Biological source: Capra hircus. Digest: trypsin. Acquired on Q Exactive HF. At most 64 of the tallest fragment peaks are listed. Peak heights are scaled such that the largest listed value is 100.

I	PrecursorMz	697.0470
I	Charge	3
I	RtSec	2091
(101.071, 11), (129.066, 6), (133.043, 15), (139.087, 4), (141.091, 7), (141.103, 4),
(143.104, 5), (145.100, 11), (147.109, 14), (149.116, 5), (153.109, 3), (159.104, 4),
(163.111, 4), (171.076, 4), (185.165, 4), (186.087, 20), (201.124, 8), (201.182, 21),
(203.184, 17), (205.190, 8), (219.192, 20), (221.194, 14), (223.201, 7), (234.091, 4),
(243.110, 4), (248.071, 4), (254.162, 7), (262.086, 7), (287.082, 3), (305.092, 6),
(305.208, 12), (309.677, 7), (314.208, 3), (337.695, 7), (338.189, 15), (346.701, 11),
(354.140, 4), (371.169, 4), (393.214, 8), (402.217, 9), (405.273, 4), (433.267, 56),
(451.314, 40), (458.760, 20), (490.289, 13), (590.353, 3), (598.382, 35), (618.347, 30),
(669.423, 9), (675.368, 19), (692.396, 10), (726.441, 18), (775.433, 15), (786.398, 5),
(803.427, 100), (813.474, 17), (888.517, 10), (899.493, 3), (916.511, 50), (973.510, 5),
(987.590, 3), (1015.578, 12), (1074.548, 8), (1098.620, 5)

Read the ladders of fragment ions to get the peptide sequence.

For the precursor at m/z 697.0470 in charge state 3+, the neutral mass is 2088.119 Da.

From a start of water plus a proton (19.018), the y ions read from the C-terminal end:
y1 451.314: +432.296 = K(+304.21)
y2 598.382: +147.068 = F
y3 669.423: +71.041 = A
y4 726.441: +57.018 = G
y5 813.474: +87.033 = S
y6 973.510: +160.036 = C(+57.02)
y7 1074.548: +101.038 = T
From the last y ion to the intact peptide (MH+): 1014.58 = an unresolved gap

The b ions, taken from the N-terminus, build up from a proton (1.007):
b1 433.267: +432.260 = Q with the terminal +304.21
b2 490.289: +57.022 = G
b3 618.347: +128.058 = Q
b4 675.368: +57.021 = G
b5 803.427: +128.059 = Q
b6 916.511: +113.084 = L/I
b7 1015.578: +99.067 = V

The sequence assigned to this spectrum is [iTRAQ8plex]-QGQGQLVTC[Carbamidomethyl]SGAFK[iTRAQ8plex], and its computed mass is 2088.125 Da. Caveat: nothing in these steps tells L from I.

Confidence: 99%
Annotated peaks: 101.07 -> imm(Q) | 129.07 -> int. GA | 133.04 -> imm(C(cam)) | 186.09 -> int. GQ | 201.12 -> int. VT | 234.09 -> int. TC[Carbamidomethyl]-CO | 262.09 -> int. TC[Carbamidomethyl] | 305.09 -> int. C[Carbamidomethyl]SG | 305.21 -> whole tag | 314.21 -> int. LVT | 405.27 -> a_1 | 433.27 -> b_1 | 451.31 -> y_1 | 490.29 -> b_2 | 590.35 -> a_3 | 598.38 -> y_2 | 618.35 -> b_3 | 669.42 -> y_3 | 675.37 -> b_4 | 726.44 -> y_4 | 775.43 -> a_5 | 786.40 -> b_5-NH3 | 803.43 -> b_5 | 813.47 -> y_5 | 888.52 -> a_6 | 916.51 -> b_6 | 973.51 -> y_6 | 1015.58 -> b_7 | 1074.55 -> y_7 | 1098.62 -> b_8-H2O